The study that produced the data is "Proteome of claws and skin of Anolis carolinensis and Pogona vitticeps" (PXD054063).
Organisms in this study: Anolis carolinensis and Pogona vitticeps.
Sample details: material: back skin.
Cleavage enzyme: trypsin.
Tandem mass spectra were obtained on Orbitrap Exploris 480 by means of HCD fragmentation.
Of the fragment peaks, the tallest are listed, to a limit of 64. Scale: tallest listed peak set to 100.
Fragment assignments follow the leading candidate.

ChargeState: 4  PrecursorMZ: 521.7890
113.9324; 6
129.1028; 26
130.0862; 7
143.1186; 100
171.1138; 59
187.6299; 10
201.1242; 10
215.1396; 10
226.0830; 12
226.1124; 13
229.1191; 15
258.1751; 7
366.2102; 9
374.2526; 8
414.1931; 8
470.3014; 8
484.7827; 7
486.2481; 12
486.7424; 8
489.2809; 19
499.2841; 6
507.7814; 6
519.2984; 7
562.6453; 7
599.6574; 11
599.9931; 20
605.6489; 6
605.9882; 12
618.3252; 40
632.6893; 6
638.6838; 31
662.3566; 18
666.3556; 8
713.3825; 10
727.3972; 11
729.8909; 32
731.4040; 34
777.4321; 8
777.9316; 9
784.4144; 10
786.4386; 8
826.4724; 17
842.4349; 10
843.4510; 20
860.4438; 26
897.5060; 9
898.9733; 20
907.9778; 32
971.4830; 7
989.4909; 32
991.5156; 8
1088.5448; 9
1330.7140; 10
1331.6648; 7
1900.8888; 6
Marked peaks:
mz,ion
374.2526,y3
187.6299,y3++
489.2809,y4
618.3252,y5
731.4040,y6
366.2102,y6++
860.4438,y7
989.4909,y8
1088.5448,y9
729.8909,y12++
786.4386,y13++
843.4510,y14++
562.6453,y14+++
907.9778,y15++
605.6489,y15+++
638.6838,y16+++
662.3566,y17+++
171.1138,b2
129.1028,y1-H2O
130.0862,y1-NH3
201.1242,y2-NH3
713.3825,y6-H2O
842.4349,y7-H2O
971.4830,y8-H2O
486.2481,y8-H2O++
486.7424,y8-NH3++
777.4321,y13-H2O++
777.9316,y13-NH3++
898.9733,y15-H2O++
143.1186,a2
229.1191,int VE
470.3014,int KEIV
605.9882,y15+++ iso1
Possible sequences:
  VAVENIKEIVEELEDRAK: 99%
Modified residues: none
Chemical formula: C90H154N24O32
Mass error: +5.2 ppm
Matched intensity: 76%
Source protein: Tripartite motif-containing protein 29 isoform X1 (TRIM29, A0A6J0TWC0)
Residues: 352-369
Protein's organism: Pogona vitticeps
Order not fixed by the main ion series: K7-I9, R16-K18